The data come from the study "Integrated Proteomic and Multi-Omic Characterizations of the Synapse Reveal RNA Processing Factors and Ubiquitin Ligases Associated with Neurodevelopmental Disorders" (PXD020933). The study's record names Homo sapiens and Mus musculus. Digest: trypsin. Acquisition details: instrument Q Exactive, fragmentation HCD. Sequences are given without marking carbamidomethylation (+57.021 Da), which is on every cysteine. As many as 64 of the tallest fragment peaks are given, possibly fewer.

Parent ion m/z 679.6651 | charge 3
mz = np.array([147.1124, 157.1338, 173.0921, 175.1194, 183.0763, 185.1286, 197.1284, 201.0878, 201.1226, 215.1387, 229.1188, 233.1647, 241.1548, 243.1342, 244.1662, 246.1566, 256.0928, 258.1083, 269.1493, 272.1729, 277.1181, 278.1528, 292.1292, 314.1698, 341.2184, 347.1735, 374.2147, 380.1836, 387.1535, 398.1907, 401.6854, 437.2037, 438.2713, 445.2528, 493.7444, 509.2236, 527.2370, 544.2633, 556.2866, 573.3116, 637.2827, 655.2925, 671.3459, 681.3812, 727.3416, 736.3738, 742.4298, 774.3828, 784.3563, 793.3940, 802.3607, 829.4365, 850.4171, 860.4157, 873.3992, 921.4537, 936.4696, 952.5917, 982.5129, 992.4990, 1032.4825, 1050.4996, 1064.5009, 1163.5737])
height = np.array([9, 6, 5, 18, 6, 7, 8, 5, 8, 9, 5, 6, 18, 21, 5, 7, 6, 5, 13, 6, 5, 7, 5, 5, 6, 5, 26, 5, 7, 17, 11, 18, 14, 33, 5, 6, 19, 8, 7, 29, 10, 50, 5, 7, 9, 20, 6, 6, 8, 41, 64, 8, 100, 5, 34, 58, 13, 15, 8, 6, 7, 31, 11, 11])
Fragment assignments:
y1	147.1124
y2	244.1662
y3	341.2184
y4	438.2713
y6	727.3416
b9	1064.5009
b10	1163.5737
Shortlist:
* KTWLTN(+0.98)GFDVFECPPPK (confidence 0.70)